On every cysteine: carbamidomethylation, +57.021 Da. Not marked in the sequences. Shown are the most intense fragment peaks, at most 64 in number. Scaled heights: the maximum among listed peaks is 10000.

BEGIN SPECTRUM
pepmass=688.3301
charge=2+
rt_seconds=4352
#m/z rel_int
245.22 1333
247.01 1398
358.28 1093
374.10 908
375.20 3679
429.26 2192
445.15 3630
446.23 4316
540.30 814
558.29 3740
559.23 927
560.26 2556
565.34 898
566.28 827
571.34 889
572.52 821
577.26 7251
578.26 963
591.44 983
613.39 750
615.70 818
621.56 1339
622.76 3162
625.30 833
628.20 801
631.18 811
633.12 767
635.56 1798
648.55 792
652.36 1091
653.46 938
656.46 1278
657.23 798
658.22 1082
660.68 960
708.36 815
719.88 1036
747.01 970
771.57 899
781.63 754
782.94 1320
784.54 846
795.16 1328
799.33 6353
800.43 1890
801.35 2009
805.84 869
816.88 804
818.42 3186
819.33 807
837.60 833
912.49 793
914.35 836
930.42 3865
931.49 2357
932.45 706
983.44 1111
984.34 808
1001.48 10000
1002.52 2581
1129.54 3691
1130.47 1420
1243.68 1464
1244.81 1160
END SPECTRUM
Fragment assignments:
y2 +NN 247.01
y3 +K 375.20
y4 +A 446.23
y5 +M 577.26
y7 +QI 818.42
y8 +L 931.49
y9 +A 1002.52
b2 +DE 245.22
b3 +E 374.10
b4 +A 445.15
b5 +L 558.29
b7 +QI 799.33
b8 +M 930.42
b9 +A 1001.48
b10 +K 1129.54
b11 +N 1243.68
b11²⁺ 622.76
y5-NH3 560.26
y7-NH3 801.35
b5-H2O 540.30
b8-H2O 912.49
b9-H2O 983.44
b11-H2O²⁺ 613.39
y5 13C 578.26
b7 13C 800.43
y7 13C 819.33
y8 13C 932.45
b9-H2O 13C 984.34
b10 13C 1130.47
b11 13C 1244.81
Assignment: DEEALQIMAKNN
Estimated probability: 0.99
PTMs: none
Formula: C56H94N16O22S
Monoisotopic mass: 1374.6449 Da
Mass error: +0.5 ppm
Share of listed intensity explained: 70%
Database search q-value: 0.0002

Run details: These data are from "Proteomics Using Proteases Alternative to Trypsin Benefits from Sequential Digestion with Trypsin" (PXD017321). Sampled organism(s): Schizosaccharomyces pombe OY26. Sample details: strain: oy26; material: whole cell lysate; extract: in-gel digest with AspN. For digestion, Asp-N was used. The instrument in this experiment was LTQ Orbitrap Elite; ions were fragmented by CID. Fragment masses are of low resolution, good to about 0.5 m/z.